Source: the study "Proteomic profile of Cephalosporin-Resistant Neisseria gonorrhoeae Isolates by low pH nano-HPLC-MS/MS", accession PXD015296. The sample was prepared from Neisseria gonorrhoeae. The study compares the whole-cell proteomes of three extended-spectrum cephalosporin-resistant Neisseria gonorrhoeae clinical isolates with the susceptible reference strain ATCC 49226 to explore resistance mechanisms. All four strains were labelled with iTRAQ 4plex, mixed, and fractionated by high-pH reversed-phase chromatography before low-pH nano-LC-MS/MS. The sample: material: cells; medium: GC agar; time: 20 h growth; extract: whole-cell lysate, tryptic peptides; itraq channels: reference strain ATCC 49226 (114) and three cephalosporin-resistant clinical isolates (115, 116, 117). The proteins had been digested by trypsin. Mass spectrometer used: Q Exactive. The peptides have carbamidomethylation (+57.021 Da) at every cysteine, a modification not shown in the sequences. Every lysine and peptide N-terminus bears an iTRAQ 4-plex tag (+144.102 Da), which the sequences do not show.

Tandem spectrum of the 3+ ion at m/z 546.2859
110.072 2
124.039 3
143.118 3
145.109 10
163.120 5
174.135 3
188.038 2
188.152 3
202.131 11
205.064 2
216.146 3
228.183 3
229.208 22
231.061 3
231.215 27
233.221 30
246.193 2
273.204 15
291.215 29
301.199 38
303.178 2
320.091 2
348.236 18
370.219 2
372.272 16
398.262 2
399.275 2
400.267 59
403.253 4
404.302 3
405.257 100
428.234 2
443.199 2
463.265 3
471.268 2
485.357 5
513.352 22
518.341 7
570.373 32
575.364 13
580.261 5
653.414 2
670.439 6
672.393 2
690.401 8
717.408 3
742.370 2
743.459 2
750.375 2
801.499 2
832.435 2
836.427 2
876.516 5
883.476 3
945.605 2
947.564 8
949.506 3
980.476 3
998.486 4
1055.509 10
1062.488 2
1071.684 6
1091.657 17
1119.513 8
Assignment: GVVLGM(ox)DDDGIGGK
Confidence: 0.99
Not ruled out: -
Elemental formula: C63[13C]6H117N17[15N]2O24S; Precursor mass error: -1.4 ppm; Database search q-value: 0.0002; Residues the ladder does not order: none
Fragment annotation: y1+ = 291.22, y2+ = 348.24, y3+ = 405.26, y4+ = 518.34, y5+ = 575.36, b1+ = 202.13, b2+ = 301.20, b3+ = 400.27, b4+ = 513.35, b5+ = 570.37, b6+ = 717.41, b7+ = 832.44, b9+ = 1062.49, b10+ = 1119.51, b6-CH4SO+ = 653.41, b9-CH4SO+ = 998.49, b10-CH4SO+ = 1055.51, a1+ = 174.14, a2+ = 273.20, a3+ = 372.27, a4+ = 485.36, int. GM(ox) = 205.06, int. DD = 231.06, int. GM(ox)D = 320.09, tag ion = 145.11